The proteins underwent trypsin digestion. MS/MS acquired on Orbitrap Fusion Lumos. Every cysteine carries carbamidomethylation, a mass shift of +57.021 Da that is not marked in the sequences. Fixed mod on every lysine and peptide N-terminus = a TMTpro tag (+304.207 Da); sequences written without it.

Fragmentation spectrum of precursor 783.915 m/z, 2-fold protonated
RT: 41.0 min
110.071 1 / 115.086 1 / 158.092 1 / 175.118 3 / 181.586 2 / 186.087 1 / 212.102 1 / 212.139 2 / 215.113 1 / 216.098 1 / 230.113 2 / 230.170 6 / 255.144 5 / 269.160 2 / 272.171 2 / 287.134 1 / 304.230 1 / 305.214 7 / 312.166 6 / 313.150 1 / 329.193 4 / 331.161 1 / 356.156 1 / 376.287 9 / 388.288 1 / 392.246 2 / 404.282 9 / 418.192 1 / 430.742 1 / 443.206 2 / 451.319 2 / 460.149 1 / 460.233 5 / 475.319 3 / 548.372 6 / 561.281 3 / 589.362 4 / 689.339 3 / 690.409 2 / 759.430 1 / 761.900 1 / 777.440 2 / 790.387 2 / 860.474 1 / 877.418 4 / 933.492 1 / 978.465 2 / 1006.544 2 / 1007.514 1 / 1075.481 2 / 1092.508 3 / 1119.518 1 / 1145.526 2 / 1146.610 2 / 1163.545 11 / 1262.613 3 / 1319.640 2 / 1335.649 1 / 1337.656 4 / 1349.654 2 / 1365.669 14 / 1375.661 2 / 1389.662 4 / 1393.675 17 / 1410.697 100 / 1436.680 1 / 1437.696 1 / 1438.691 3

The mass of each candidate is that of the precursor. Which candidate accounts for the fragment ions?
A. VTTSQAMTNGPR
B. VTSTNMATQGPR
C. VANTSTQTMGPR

Pick C, VANTSTQTMGPR. Count the b and y ions that match: 5 for A, 5 for B and 17 for C.

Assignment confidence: almost certain, 99%
Annotation:
m/z 158.092: y1-NH3
m/z 175.118: y1
m/z 255.144: y2-NH3
m/z 272.171: y2
m/z 287.134: internal-ANT
m/z 305.214: intact tag
m/z 312.166: y3-NH3
m/z 313.150: internal-TQT-H2O
m/z 329.193: y3
m/z 331.161: internal-TQT
m/z 376.287: a1
m/z 404.282: b1
m/z 418.192: internal-TSTQ
m/z 443.206: y4-NH3
m/z 460.233: y4
m/z 475.319: b2
m/z 561.281: y5
m/z 589.362: b3
m/z 689.339: y6
m/z 690.409: b4
m/z 759.430: b5-H2O
m/z 777.440: b5
m/z 790.387: y7
m/z 860.474: b6-H2O
m/z 877.418: y8
m/z 978.465: y9
m/z 1006.544: b7
m/z 1075.481: y10-NH3
m/z 1092.508: y10
m/z 1145.526: y11-H2O
m/z 1163.545: y11